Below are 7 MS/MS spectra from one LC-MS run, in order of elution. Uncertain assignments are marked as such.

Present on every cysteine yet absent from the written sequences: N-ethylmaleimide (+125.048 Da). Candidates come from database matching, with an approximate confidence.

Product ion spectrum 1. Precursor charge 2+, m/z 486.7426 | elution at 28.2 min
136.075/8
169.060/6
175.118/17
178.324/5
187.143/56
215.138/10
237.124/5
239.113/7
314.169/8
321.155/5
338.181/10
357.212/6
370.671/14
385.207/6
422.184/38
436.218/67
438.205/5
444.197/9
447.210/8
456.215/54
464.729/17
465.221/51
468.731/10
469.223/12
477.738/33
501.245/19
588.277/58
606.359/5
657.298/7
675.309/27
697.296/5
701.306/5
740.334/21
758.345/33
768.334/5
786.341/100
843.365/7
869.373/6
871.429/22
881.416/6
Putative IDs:
  TIT(-h2o)SSYYR: 45%
  TLT(-h2o)SSYYR: 45%
Ions assigned (first sequence): 136.08 is immonium Y, 175.12 is y1, 187.14 is a2, 215.14 is b2, 321.16 is y2-NH3, 338.18 is y2, 357.21 is a4, 370.67 is y6-H2O^2, 385.21 is b4, 436.22 is y7^2, 477.74 is precursor-H2O^2, 501.25 is y3, 588.28 is y4, 657.30 is y5-H2O, 675.31 is y5, 740.33 is y6-H2O, 758.35 is y6, 871.43 is y7

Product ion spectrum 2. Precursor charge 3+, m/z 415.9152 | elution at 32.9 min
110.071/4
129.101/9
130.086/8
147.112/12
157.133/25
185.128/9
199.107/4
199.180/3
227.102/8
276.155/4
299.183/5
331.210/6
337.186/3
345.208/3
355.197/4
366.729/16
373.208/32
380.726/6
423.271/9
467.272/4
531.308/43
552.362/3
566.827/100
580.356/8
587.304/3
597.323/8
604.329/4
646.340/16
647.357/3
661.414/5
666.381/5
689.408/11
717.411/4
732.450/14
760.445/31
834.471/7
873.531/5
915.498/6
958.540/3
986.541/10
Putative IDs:
  LAARPAPT(-h2o)LPEK: 90%
Ions assigned: 129.10 is y1-H2O, 130.09 is y1-NH3, 147.11 is y1, 157.13 is a2, 185.13 is b2, 199.11 is int(PE-CO), 227.10 is int(PE), 276.16 is y2, 299.18 is int(AAR), 355.20 is y3-H2O, 373.21 is y3, 380.73 is b8^2, 531.31 is y10^2, 552.36 is a6, 566.83 is y11^2, 580.36 is b6, 666.38 is y6, 732.45 is a8, 760.45 is b8, 834.47 is y8, 873.53 is b9

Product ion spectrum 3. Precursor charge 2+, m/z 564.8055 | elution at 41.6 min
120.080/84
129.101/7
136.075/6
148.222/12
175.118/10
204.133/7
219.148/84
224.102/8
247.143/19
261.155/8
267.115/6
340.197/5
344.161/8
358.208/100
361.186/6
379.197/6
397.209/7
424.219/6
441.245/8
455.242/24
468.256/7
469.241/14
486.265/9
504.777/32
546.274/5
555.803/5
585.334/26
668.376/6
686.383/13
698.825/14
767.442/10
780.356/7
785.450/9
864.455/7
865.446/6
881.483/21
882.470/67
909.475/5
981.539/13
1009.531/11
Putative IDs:
  FVN(-nh3)VTVQPGGK: 75%
Ions assigned: 120.08 is immonium F, 129.10 is y1-H2O, 204.13 is y2, 219.15 is a2, 247.14 is b2, 261.16 is y3, 340.20 is y4-H2O, 344.16 is b3, 358.21 is y4, 397.21 is int(VN(-nh3)VT), 469.24 is y5-NH3, 486.27 is y5, 555.80 is precursor-H2O^2, 585.33 is y6, 668.38 is y7-H2O, 686.38 is y7, 767.44 is y8-H2O, 785.45 is y8, 864.46 is y9-H2O, 865.45 is y9-NH3, 882.47 is y9, 981.54 is y10

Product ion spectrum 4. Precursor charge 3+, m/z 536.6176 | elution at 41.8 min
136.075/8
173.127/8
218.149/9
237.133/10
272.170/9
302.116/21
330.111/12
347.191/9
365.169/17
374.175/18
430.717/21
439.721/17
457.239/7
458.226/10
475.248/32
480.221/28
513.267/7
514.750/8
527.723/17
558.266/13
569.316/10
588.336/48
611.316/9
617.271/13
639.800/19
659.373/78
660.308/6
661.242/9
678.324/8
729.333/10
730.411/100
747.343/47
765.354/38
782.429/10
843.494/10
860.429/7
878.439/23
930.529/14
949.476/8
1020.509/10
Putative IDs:
  VHNEPTSLAALQEAK: 99%
Termini: one end was not made by the enzyme
Ions assigned: 218.15 is y2, 237.13 is b2, 347.19 is y3, 374.18 is b7-H2O^2, 430.72 is b8-H2O^2, 439.72 is b8^2, 457.24 is y4-H2O, 458.23 is y4-NH3, 475.25 is y4, 480.22 is b4, 588.34 is y5, 659.37 is y6, 660.31 is b6-H2O, 678.32 is b6, 730.41 is y7, 747.34 is b7-H2O, 765.35 is b7, 843.49 is y8, 860.43 is b8-H2O, 878.44 is b8, 930.53 is y9, 949.48 is b9, 1020.51 is b10

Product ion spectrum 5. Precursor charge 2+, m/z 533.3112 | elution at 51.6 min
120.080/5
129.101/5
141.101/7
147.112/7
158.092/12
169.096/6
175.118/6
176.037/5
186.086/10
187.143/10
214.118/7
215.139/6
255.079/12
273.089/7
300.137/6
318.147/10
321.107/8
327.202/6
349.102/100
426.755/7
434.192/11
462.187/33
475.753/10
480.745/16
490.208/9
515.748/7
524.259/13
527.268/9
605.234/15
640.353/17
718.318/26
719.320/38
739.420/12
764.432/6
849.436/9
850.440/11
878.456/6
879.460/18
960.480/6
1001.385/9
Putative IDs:
  GGVLVITHNR: 90%
Termini: one end was not made by the enzyme
Ions assigned: 158.09 is y1-NH3, 175.12 is y1, 214.12 is b3, 327.20 is b4, 426.76 is y7^2, 527.27 is y4, 640.35 is y5, 739.42 is y6

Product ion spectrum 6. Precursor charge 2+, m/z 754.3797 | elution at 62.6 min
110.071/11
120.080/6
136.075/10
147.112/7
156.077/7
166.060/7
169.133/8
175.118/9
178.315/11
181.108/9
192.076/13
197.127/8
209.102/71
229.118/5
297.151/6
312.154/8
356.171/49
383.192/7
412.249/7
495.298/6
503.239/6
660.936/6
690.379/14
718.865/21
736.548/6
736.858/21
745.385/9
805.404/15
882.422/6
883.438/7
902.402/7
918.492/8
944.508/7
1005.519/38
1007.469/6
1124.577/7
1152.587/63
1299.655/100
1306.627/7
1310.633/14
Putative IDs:
  AHFFSLDTTIAER: 99%
Termini: one end was not made by the enzyme
Ions assigned: 110.07 is immonium H, 120.08 is immonium F, 175.12 is y1, 181.11 is a2, 209.10 is b2, 229.12 is int(LD), 356.17 is b3, 503.24 is b4, 690.38 is y6, 718.87 is y12^2, 805.40 is y7, 918.49 is y8, 1005.52 is y9, 1152.59 is y10, 1299.66 is y11

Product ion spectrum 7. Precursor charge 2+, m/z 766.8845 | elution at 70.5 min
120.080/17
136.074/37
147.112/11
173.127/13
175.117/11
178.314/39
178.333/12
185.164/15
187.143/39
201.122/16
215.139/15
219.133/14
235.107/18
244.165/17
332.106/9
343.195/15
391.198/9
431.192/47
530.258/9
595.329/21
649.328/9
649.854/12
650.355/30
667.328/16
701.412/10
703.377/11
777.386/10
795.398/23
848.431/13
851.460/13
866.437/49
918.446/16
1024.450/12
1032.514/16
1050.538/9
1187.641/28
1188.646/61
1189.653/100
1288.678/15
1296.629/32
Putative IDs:
  YAVGLGYAAPSYTVT: 90%
Termini: one end was not made by the enzyme
Ions assigned: 136.07 is immonium Y, 201.12 is y2-H2O, 219.13 is y2, 235.11 is b2, 391.20 is b4, 667.33 is y6, 777.39 is b8-H2O, 795.40 is b8, 848.43 is b9-H2O, 866.44 is b9, 1032.51 is b11-H2O, 1296.63 is b13-H2O

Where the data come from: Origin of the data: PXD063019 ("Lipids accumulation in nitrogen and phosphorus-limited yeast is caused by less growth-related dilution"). Organisms in this study: Yarrowia lipolytica and Rhodotorula toruloides. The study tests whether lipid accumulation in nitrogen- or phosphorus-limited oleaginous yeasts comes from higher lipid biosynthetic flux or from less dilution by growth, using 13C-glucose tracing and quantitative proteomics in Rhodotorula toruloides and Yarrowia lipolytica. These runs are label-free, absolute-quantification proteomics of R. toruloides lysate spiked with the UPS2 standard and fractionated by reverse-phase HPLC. Enzyme: trypsin. MS2 fragmentation method: HCD.